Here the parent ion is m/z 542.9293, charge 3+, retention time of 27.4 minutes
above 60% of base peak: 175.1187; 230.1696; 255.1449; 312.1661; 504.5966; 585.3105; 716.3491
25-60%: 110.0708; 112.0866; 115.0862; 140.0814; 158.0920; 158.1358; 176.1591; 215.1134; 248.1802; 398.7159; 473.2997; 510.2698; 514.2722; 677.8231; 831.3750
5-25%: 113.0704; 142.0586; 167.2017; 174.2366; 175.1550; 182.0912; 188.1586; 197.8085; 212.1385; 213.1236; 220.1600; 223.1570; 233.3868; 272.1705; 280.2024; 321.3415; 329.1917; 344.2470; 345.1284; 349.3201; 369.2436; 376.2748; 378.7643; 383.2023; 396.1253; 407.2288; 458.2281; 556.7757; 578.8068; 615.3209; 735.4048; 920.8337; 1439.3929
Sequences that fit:
* (+229.16)-RSS(+79.97)RDMAGGAGPR	65%
* (+229.16)-RS(+79.97)SRDMAGGAGPR	30%
These differ only in where the modification sits.
Species: Homo sapiens
Peak identities, assuming the first: y1 at 175.1187, y8 at 716.3491, y2-NH3 at 255.1449, whole tag at 230.1696, y3-NH3 at 312.1661, y7 at 585.3105, y6 at 514.2722, immonium R-NH3 at 112.0866, precursor-H3PO4+++ at 510.2698, y1-NH3 at 158.0920, y9 at 831.3750, b2 at 473.2997, y2 at 272.1705, y4-NH3 at 383.2023, y3 at 329.1917, b5-H3PO4++ at 407.2288

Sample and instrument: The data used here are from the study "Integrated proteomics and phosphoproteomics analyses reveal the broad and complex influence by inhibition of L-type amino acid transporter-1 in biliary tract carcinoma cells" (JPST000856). Source species: Homo sapiens. Proteins were cut into peptides with trypsin. Instrument: Q Exactive.